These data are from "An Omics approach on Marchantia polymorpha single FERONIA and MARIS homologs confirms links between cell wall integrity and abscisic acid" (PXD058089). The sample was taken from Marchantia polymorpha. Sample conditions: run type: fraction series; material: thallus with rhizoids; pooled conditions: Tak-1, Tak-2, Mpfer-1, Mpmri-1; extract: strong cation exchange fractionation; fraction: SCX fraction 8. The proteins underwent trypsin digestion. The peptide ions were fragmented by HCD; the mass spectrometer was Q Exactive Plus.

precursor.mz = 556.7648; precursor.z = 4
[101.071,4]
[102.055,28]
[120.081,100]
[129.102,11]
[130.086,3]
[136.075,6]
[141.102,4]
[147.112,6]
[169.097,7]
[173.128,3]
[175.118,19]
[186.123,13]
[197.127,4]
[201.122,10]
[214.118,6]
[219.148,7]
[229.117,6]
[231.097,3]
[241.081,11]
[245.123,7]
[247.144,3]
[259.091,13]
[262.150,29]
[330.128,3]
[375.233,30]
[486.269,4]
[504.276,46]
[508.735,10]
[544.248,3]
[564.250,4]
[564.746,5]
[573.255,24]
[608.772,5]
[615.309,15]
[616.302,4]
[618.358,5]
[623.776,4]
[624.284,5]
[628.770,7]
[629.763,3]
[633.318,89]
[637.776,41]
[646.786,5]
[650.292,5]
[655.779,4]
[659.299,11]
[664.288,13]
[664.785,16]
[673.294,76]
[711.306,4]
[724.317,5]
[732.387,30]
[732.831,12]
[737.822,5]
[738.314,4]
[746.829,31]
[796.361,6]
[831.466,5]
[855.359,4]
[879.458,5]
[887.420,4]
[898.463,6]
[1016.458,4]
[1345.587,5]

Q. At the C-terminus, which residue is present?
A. Arginine, R.

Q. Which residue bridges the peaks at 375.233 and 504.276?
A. Here the gap is 129.043, a match for glutamate (E) with its residue mass of 129.043.

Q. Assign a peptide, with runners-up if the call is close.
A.
1. KSREEEQEEEAFVEEISR - secure, 99%

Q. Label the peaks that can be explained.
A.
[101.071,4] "immonium Q"
[102.055,28] "immonium E"
[120.081,100] "immonium F"
[129.102,11] "?"
[130.086,3] "?"
[136.075,6] "?"
[141.102,4] "?"
[147.112,6] "?"
[169.097,7] "?"
[173.128,3] "int(IS-28)"
[175.118,19] "y1"
[186.123,13] "?"
[197.127,4] "?"
[201.122,10] "int(IS)"
[214.118,6] "?"
[219.148,7] "int(FV-28)"
[229.117,6] "int(VE)"
[231.097,3] "int(EE-28)"
[241.081,11] "int(EE-18)"
[245.123,7] "y2-17"
[247.144,3] "int(FV)"
[259.091,13] "int(EE)"
[262.150,29] "y2"
[330.128,3] "int(EEA)"
[375.233,30] "y3"
[486.269,4] "y4-18"
[504.276,46] "y4"
[508.735,10] "b8^2+"
[544.248,3] "?"
[564.250,4] "b9-18^2+"
[564.746,5] "b9-17^2+"
[573.255,24] "b9^2+"
[608.772,5] "?"
[615.309,15] "y5-18"
[616.302,4] "?"
[618.358,5] "?"
[623.776,4] "?"
[624.284,5] "?"
[628.770,7] "b10-18^2+"
[629.763,3] "?"
[633.318,89] "y5"
[637.776,41] "b10^2+"
[646.786,5] "?"
[650.292,5] "?"
[655.779,4] "?"
[659.299,11] "?"
[664.288,13] "b11-18^2+"
[664.785,16] "b11-17^2+"
[673.294,76] "b11^2+"
[711.306,4] "?"
[724.317,5] "?"
[732.387,30] "y6"
[732.831,12] "?"
[737.822,5] "b12-18^2+"
[738.314,4] "b12-17^2+"
[746.829,31] "b12^2+"
[796.361,6] "b13^2+"
[831.466,5] "?"
[855.359,4] "?"
[879.458,5] "y7"
[887.420,4] "b7"
[898.463,6] "?"
[1016.458,4] "b8"
[1345.587,5] "b11"

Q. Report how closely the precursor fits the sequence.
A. Expected m/z 556.7646; deviation +0.4 ppm.

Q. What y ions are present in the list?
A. y1, y2, y3, y4, y5, y6 and y7.